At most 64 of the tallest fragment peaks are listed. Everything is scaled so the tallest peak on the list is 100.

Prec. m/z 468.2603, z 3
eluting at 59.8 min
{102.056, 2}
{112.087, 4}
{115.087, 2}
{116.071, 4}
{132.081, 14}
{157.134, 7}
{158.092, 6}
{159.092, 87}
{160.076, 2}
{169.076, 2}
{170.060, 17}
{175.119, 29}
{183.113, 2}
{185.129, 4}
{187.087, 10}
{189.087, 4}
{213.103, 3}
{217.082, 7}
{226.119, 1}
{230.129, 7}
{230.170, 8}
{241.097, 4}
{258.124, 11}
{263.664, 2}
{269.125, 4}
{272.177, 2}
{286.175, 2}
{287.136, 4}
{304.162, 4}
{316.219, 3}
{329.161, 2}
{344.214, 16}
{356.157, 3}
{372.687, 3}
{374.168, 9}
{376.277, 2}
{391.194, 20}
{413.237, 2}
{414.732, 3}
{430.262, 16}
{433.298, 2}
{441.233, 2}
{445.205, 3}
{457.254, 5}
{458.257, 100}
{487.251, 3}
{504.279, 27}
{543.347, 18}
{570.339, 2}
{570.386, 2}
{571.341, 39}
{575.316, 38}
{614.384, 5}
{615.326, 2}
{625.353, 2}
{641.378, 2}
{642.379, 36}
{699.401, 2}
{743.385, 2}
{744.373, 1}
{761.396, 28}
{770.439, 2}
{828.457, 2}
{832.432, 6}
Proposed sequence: [+229.1629]-NNLAWALSER
Chance of being right: 0.99
Lower-ranked matches: none
Modifications: a TMT 6/10/11-plex tag on the N-terminus; Chemical formula: C59[13C]4H100N17[15N]O18; Error: +1.7 ppm; Bond coverage: 9 of 9; Protein match: Hemoglobin subunit alpha-B (LOC109201896, A0A669CMU2); Residues: 258-267; Taxon: Oreochromis niloticus; Residues the ladder does not order: none
Identified fragments: y1 175.119, y2 304.162, y3 391.194, y4 504.279, y5 575.316, y6 761.396, y7 832.432, b1 344.214, b2 458.257, b3 571.341, b4 642.379, b5 828.457, y1-NH3 158.092, y2-NH3 287.136, y3-NH3 374.168, y4-NH3 487.251, y6-H2O 743.385, y6-NH3 744.373, y6-NH3²⁺ 372.687, b2-NH3 441.233, b4-NH3 625.353, a1 316.219, a2 430.262, a3 543.347, a4 614.384, LA-CO internal 157.134, LA internal 185.129, SE-CO internal 189.087, SE internal 217.082, AW-CO internal 230.129, AW internal 258.124, AWA internal 329.161, immonium E 102.056, immonium R-NH3 112.087, immonium W 159.092, cleaved tag 230.170

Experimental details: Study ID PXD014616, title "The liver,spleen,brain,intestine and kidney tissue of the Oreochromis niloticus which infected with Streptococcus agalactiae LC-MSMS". Sample origin: Oreochromis niloticus niloticus. Protease: trypsin. Acquisition: HCD on Q Exactive.